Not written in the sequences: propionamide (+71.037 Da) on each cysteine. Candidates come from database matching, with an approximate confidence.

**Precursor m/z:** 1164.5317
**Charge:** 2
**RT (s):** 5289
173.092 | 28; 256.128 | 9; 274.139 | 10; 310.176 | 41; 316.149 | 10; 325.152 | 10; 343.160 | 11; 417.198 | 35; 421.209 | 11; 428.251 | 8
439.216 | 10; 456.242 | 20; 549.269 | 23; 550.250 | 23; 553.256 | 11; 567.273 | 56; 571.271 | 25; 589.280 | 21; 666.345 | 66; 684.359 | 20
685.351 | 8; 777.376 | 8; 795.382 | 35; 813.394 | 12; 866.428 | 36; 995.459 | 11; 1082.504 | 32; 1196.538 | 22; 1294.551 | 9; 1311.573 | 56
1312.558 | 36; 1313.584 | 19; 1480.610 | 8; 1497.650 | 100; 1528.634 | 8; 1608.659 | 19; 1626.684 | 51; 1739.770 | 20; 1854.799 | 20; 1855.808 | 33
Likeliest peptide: TATSLDLEWDNSEAEVQEYK
Reliability: firm, 99%
Close rivals: -
PTMs: none
Theoretical neutral mass: 2327.0441 Da
Precursor mass error: +2.0 ppm
Explained intensity: 90%
Bonds covered: 16 of 19
Source protein: Tenascin-R (TNR, Q92752)
Species: Homo sapiens
Neutral mass: 2327.049 Da
Residues whose order the peaks leave open: T1-A2, S4-L5, Y19-K20
Peaks accounted for: y2 (310.18) | y3 (439.22) | y4 (567.27) | y5 (666.35) | y6 (795.38) | y7 (866.43) | y8 (995.46) | y9 (1082.50) | y10 (1196.54) | y11 (1311.57) | y12 (1497.65) | y13 (1626.68) | y14 (1739.77) | y15 (1854.80) | b2 (173.09) | b3 (274.14) | b6 (589.28) | y3-H2O (421.21) | y4-H2O (549.27) | y4-NH3 (550.25) | y6-H2O (777.38) | y11-NH3 (1294.55) | y12-NH3 (1480.61) | y13-H2O (1608.66) | b3-H2O (256.13) | b4-H2O (343.16) | b5-H2O (456.24) | b6-H2O (571.27) | b7-H2O (684.36) | b8-H2O (813.39) | int SLD (316.15) | int TSLD (417.20) | y15 iso1 (1855.81)

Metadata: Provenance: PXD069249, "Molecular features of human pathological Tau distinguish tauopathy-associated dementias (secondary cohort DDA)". The sample originates from Homo sapiens. Recorded for this sample: material: brain tissue, Brodmann area 39; extract: sarkosyl-insoluble fraction; clinical group: progressive supranuclear palsy. The digestion used trypsin. Data were collected with HCD fragmentation on Q Exactive HF.